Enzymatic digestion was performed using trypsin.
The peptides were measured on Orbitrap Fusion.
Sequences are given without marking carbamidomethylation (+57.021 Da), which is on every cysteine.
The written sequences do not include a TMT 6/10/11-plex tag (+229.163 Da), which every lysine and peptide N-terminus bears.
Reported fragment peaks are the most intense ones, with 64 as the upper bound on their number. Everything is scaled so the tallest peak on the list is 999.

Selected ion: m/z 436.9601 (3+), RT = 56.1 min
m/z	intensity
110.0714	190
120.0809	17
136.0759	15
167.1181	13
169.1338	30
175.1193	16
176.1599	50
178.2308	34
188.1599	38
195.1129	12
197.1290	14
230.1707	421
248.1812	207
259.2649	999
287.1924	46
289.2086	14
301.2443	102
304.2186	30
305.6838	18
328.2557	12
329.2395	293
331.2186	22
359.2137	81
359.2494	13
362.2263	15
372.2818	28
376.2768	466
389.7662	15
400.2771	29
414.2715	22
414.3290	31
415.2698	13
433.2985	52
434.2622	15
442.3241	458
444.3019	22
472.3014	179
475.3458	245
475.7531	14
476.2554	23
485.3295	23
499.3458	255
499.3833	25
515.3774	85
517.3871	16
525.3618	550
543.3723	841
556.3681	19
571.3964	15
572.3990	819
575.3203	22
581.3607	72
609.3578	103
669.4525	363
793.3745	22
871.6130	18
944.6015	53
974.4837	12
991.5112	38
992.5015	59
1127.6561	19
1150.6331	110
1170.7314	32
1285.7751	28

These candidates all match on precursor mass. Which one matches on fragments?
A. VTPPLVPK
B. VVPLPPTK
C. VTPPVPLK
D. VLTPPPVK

D.

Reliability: 0.99
Fragment assignments: b(3) = 543.3723; y(3) = 572.3990; b(3)-H2O = 525.3618; y(1) = 376.2768; b(2) = 442.3241; tag ion = 230.1707; y(4) = 669.4525; b(1) = 329.2395; y(2) = 475.3458; a(1) = 301.2443; a(3) = 515.3774; a(2) = 414.3290; int(PV-CO) = 169.1338; int(PV) = 197.1290; y(1)-NH3 = 359.2494; int(PP-CO) = 167.1181; int(PP) = 195.1129